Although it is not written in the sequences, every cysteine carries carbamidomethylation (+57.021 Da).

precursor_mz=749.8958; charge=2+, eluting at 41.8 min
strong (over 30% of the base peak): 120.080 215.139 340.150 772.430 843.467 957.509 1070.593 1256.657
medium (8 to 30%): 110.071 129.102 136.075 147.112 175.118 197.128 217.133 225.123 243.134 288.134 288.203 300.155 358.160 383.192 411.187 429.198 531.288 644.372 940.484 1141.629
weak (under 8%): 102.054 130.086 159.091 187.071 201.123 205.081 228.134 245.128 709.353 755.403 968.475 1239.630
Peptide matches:
- EIDALNAQINELR | 0.99
Formula: C63H107N19O23
Calculated mass: 1497.7787 Da
Error: -1.1 ppm
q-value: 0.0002
Cleavage: one end was not made by the enzyme
Identified fragments: 175.12 is y1, 288.20 is y2, 531.29 is y4, 644.37 is y5, 772.43 is y6, 843.47 is y7, 957.51 is y8, 1070.59 is y9, 1141.63 is y10, 1256.66 is y11, 243.13 is b2, 358.16 is b3, 429.20 is b4, 755.40 is y6-NH3, 940.48 is y8-NH3, 1239.63 is y11-NH3, 225.12 is b2-H2O, 340.15 is b3-H2O, 411.19 is b4-H2O, 709.35 is b7-H2O, 102.05 is a1, 215.14 is a2, 187.07 is DA internal, 228.13 is LN internal, 300.16 is IDA internal

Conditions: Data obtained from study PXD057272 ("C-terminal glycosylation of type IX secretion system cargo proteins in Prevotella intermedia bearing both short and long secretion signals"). The material is from Prevotella intermedia ATCC 25611 = DSM 20706. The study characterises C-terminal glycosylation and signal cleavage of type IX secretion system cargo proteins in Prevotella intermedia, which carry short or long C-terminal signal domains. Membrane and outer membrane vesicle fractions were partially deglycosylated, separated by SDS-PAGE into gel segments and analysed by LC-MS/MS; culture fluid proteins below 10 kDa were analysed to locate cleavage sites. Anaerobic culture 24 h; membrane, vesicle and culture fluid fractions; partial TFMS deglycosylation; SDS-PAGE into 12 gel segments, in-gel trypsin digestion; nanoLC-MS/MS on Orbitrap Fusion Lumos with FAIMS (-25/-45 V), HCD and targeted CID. Proteins were digested with trypsin. MS used: Orbitrap Fusion Lumos.